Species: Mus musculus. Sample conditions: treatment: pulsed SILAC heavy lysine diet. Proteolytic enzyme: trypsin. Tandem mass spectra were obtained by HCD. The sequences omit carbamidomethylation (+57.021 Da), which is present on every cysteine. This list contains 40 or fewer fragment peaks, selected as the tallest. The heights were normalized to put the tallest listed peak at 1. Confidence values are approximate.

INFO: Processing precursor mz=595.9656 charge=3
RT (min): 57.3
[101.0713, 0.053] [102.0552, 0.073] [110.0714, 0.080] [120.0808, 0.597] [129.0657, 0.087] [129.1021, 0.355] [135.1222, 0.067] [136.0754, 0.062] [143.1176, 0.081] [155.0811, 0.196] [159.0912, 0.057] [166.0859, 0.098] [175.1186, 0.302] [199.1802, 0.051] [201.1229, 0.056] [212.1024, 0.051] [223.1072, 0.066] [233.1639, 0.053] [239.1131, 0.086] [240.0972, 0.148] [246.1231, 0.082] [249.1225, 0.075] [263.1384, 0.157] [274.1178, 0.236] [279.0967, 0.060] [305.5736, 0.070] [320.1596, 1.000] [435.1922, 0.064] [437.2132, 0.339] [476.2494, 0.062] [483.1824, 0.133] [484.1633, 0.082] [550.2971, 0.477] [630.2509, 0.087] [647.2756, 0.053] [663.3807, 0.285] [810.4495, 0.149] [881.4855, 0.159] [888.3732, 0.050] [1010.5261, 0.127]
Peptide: QQEDFKEAFLLFDR (confidence 99%)
Modified residues: none
Formula: C82H120N20O25
Matched intensity: 50%
Bonds covered: 7 of 13
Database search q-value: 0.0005
Measured neutral mass: 1784.875 Da
Cleavage: one end was not made by the enzyme
Peak annotations: 175.12 y(1); 437.21 y(3); 550.30 y(4); 663.38 y(5); 810.45 y(6); 881.49 y(7); 1010.53 y(8); 239.11 b(2)-H2O; 240.10 b(2)-NH3; 483.18 b(4)-H2O; 484.16 b(4)-NH3; 630.25 b(5)-H2O; 888.37 b(7)-NH3; 101.07 a(1); 476.25 int(FKEA); 102.06 Imm-E; 120.08 Imm-F